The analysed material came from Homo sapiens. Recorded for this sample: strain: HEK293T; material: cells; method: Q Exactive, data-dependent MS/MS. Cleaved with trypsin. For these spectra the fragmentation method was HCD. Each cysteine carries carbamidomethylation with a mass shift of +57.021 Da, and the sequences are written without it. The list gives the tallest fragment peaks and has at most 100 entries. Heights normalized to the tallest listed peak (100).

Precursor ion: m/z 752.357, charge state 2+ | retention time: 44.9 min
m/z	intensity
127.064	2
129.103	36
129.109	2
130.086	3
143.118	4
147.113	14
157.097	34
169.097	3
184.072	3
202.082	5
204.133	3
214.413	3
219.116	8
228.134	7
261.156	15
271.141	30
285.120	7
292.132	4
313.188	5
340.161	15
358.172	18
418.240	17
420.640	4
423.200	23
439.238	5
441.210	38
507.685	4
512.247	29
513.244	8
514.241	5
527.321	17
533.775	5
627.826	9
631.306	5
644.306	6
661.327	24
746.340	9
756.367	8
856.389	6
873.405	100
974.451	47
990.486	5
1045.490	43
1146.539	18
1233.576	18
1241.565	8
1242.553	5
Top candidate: (carb)-INSTATPDQDRDK (prob. 0.99)
Chemical formula: C59H98N20O26; Calculated mass: 1502.6961 Da; Matched intensity: 74%; Observed mass: 1502.699 Da
What each peak is:
mz,ion
129.103,a1
130.086,y1-NH3
147.113,y1
157.097,b1
184.072,int NS-H2O
202.082,int NS
271.141,b2
340.161,b3-H2O
358.172,b3
418.240,y3
441.210,b4-H2O
512.247,b5-H2O
514.241,y9-H2O++
631.306,b6
644.306,y5-NH3
661.327,y5
873.405,y7
974.451,y8
1045.490,y9
1146.539,y10
1233.576,y11